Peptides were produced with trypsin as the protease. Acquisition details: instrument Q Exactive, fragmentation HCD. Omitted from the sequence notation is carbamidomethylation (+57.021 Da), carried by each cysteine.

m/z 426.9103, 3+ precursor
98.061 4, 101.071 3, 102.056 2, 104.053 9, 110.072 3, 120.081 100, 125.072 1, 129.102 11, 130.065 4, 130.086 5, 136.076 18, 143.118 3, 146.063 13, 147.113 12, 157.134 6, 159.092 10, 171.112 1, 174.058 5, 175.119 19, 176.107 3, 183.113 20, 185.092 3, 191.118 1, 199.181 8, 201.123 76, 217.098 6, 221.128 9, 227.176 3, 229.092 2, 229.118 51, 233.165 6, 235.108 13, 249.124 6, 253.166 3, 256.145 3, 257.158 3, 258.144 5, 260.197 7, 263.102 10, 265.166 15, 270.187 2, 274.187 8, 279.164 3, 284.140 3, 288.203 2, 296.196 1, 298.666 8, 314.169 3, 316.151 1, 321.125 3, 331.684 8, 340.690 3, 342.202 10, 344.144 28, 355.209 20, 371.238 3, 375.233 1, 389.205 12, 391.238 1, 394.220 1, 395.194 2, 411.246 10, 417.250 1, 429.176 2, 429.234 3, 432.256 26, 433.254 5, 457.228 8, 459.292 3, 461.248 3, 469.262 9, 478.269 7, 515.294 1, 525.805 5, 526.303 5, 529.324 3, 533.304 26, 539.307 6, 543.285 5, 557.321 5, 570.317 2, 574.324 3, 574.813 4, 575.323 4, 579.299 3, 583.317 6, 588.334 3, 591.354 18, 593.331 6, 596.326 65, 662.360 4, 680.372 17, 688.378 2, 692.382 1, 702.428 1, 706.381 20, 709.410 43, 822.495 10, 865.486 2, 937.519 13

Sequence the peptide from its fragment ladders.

Precursor m/z 426.9103 at 3+ works out to 1277.709 Da neutral mass.

y ladder, starting at 19.018 for water plus a proton, read from the C-terminus:
y1 175.119: +156.101 = R
y2 274.187: +99.068 = V
y3 411.246: +137.059 = H
y4 539.307: +128.061 = Q
y5 596.326: +57.019 = G
y6 709.410: +113.084 = L/I
y7 822.495: +113.085 = L/I
y8 937.519: +115.024 = D
Delta (MH+ - last y): 341.20 = a gap (residues unknown)

b-ion ladder, read starting at the N-terminus, from a single proton (1.007):
b2 229.118: +228.111 = a gap consistent with D + L/I, or E + V, or M + P
b3 342.202: +113.084 = L/I
b4 457.228: +115.026 = D
b5 570.317: +113.089 = L/I

Result: <228.111>LDLLGQHVR, incomplete where a mass is shown. I and L are not distinguished.

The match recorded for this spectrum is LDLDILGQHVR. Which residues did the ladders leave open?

LD weighs 228.111, for the gap of 228.111.
The whole peptide comes to 1277.709 Da, against 1277.709 measured.

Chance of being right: 99%
Labelled peaks: a2 at 201.123 | y5 at 596.326 | b2 at 229.118 | y6 at 709.410 | internal DLD at 344.144 | y6(2+) at 355.209 | y1 at 175.119 | y8 at 937.519 | b3 at 342.202 | y3 at 411.246 | y7 at 822.495 | y8(2+) at 469.262 | internal IL-28 at 199.181 | y5(2+) at 298.666 | b4 at 457.228 | y2 at 274.187 | y10(2+) at 583.317 | y4 at 539.307 | y9(2+) M+1 at 526.303 | y9(2+) at 525.805 | Imm-H at 110.072 | y2-17 at 257.158 | internal LG-28 at 143.118 | internal IL at 227.176 | y5-17 at 579.299 | Imm-Q at 101.071 | a4 at 429.234 | b5 at 570.317 | y3-17 at 394.220 | internal LG at 171.112 | y6-17 at 692.382